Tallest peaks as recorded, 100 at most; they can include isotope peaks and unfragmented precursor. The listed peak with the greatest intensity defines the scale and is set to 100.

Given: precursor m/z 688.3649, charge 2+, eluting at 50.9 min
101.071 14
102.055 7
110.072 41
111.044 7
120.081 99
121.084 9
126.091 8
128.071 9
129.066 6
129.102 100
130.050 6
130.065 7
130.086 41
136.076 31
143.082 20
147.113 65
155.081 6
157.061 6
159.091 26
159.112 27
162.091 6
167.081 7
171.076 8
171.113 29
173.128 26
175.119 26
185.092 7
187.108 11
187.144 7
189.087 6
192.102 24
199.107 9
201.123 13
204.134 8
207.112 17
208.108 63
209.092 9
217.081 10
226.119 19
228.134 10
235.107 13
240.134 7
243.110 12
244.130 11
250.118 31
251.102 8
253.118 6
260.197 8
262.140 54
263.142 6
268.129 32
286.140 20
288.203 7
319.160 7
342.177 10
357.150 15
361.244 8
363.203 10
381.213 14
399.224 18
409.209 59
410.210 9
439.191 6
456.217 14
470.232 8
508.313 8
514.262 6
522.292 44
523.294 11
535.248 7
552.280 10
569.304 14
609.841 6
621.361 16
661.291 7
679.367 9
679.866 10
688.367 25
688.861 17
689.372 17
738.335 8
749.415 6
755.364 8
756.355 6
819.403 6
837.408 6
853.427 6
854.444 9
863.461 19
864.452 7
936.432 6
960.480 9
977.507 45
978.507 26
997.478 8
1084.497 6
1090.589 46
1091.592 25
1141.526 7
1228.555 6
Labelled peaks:
  147.113 y1
  262.140 y2
  409.209 y3
  522.292 y4
  621.361 y5
  749.415 y6
  863.461 y7
  977.507 y8
  1090.589 y9
  609.841 y10 2+
  286.140 b2
  399.224 b3
  755.364 b6
  854.444 b7
  129.102 y1-H2O
  130.086 y1-NH3
  244.130 y2-H2O
  960.480 y8-NH3
  268.129 b2-H2O
  381.213 b3-H2O
  738.335 b6-NH3
  837.408 b7-NH3
  130.050 a1
  688.367 precursor 2+
  228.134 internal LN
  243.110 internal NQ
  342.177 internal LNN
  357.150 internal NNQ
  456.217 internal NNQV
  101.071 imm Q
  120.081 imm F
  121.084 imm F M+1
  263.142 y2 M+1
  410.210 y3 M+1
  523.294 y4 M+1
  978.507 y8 M+1
  1091.592 y9 M+1
Assignment: [Acetyl]-DKLNNQVLFDK (0.85)
Mods: acetylation on the N-terminus | Intensity explained: 54% | Cleavages seen: 10 of 10 | Observed mass: 1374.715 Da | Residues whose order the peaks leave open: none

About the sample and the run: The sample is from Drosophila melanogaster. The proteins had been digested by trypsin. The fragmentation method was HCD, and the measurements were made on Q Exactive.